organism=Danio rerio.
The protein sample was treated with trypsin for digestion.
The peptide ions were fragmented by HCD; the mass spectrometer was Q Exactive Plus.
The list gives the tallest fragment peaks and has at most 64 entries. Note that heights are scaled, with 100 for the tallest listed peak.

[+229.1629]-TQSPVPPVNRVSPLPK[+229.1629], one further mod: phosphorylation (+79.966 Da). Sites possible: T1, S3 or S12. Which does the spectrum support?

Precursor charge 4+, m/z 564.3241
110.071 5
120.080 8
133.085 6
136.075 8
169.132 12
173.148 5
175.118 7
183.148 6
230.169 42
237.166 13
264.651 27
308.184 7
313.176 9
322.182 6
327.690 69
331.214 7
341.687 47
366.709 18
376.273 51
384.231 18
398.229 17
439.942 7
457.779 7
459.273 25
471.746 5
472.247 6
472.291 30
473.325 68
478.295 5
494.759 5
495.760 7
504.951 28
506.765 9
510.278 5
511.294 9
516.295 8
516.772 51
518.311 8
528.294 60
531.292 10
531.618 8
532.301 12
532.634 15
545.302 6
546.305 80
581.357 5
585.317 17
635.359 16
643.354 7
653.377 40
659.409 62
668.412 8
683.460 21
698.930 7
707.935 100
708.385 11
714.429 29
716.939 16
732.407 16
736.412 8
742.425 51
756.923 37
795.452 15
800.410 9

Checked against b3 at 546.305, b10++ at 653.377 and b5 at 742.425: S12 fits, no fit for S3. Judged by b3 at 546.305, b10++ at 653.377 and b5 at 742.425, the fit is to S12 and not to T1. The site turns out to be S12: [+229.1629]-TQSPVPPVNRVS[+79.9663]PLPK[+229.1629].

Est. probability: 99%
Assigned peaks: 376.273: y1, 473.325: y2, 237.166: y2++, 683.460: y4, 756.923: y11++, 504.951: y11+++, 331.214: b1, 459.273: b2, 546.305: b3, 643.354: b4, 742.425: b5, 653.377: b10++, 659.409: y10-H3PO4++, 707.935: y11-H3PO4++, 528.294: b3-H2O, 518.311: a3, 714.429: a5, 230.169: cleaved tag